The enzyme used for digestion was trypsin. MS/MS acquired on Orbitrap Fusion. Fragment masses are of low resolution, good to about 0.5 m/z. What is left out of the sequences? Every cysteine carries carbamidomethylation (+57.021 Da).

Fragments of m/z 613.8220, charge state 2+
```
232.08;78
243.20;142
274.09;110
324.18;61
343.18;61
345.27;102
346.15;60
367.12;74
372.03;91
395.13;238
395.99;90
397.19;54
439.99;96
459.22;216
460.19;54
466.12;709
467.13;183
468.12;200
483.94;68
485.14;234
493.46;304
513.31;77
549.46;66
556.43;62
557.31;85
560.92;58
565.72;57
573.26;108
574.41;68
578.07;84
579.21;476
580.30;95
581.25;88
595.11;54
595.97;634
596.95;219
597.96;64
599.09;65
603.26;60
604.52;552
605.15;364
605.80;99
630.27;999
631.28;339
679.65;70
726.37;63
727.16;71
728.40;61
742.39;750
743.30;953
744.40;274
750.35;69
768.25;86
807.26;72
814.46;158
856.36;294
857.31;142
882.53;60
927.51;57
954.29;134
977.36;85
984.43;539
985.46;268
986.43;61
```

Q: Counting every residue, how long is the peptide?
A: Length: 12 residues.

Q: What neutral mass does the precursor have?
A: Taking the proton mass 1.00728 off the m/z and then multiplying by 2 gives 1225.629 Da.

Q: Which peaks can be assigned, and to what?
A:
y(3) +AQK	346.15
y(4) +L	459.22
y(7) +PAD	742.39
y(8) +N	856.36
y(9) +A	927.51
y(10) +G	984.43
b(2) +LE	243.20
b(5) +GAN	485.14
b(8) +PAD	768.25
b(5)-NH3	468.12
b(8)-H2O	750.35
a(4)	343.18
y(11)²⁺ or y(5)-NH3	557.31
parent-H2O²⁺	604.52
y(4) iso1	460.19
y(8) iso1	857.31
y(10) iso1	985.46

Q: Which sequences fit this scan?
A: {"LEGANPADLAQK": 0.99}

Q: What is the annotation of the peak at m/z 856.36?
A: m/z 856.36 = y(8); the last 8 residues (NPADLAQK), charge 1+.

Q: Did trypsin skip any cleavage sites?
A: Zero missed sites.

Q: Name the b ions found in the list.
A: b2, b5 and b8.

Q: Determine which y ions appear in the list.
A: y3, y4, y7, y8, y9 and y10.